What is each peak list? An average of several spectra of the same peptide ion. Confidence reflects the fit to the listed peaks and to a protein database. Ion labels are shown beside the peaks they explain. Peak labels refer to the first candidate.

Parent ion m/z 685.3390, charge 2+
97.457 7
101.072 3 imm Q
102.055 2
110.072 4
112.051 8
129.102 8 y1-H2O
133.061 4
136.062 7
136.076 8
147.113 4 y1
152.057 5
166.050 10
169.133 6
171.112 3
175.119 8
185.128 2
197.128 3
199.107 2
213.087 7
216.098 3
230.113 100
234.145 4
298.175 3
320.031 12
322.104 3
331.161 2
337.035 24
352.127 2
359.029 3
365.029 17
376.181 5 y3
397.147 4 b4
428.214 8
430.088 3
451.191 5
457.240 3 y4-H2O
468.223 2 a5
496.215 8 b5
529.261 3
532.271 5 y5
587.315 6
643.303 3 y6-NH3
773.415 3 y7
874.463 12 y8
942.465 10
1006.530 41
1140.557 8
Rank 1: Q(-17.03)GNNVTLQGVNDK
Confidence: high, 90%
Alternatives: -
Modified residues: cyclisation to pyroglutamate on Q1
Elemental formula: C56H92N18O22
Monoisotopic mass: 1368.6634 Da
Explained intensity: 15%
Species: Escherichia coli
Residues whose order the peaks leave open: Q1-N4, L7-Q8, G9-V10, N11-D12

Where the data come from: Sample source (organism): Escherichia coli. Fragmentation was carried out by HCD.